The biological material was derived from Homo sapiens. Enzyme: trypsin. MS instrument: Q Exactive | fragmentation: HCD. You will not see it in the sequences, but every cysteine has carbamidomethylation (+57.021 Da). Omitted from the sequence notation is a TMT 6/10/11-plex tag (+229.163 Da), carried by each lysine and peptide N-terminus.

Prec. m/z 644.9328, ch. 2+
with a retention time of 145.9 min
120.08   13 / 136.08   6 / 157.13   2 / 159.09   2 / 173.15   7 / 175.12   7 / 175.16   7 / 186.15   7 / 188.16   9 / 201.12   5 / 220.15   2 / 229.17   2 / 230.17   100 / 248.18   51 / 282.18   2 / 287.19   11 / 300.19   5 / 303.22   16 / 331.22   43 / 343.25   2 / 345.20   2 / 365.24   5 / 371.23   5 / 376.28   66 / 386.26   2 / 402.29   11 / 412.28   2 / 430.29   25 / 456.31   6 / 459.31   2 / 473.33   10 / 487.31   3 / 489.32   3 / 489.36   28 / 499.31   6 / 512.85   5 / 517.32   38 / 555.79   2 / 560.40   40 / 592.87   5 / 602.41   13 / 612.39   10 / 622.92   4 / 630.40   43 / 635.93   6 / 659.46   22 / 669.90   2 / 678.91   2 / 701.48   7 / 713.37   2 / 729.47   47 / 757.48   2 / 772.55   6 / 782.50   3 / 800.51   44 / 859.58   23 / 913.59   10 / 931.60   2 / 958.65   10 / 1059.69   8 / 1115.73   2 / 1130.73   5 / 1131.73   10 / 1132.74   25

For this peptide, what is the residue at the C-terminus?
Lysine (K).

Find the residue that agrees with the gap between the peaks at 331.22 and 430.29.
A difference of 99.07 is observed; it matches valine (V), residue mass 99.07.

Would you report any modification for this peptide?
No, none to report.

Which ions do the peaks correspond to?
int(SL) at 201.12, tag ion at 230.17, int(VSL-H2O) at 282.18, int(VSL) at 300.19, a1 at 303.22, b1 at 331.22, int(SLVA) at 371.23, y1 at 376.28, a2 at 402.29, b2-H2O at 412.28, b2 at 430.29, a3 at 489.32, y2 at 489.36, b3-H2O at 499.31, b3 at 517.32, y3 at 560.40, a4 at 602.41, b4-H2O at 612.39, b4 at 630.40, precursor-H2O++ at 635.93, y4 at 659.46, a5 at 701.48, b5 at 729.47, y5 at 772.55, b6-H2O at 782.50, b6 at 800.51, y6 at 859.58, b7 at 913.59, y7 at 958.65

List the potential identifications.
1. TVSLVAIK - 99%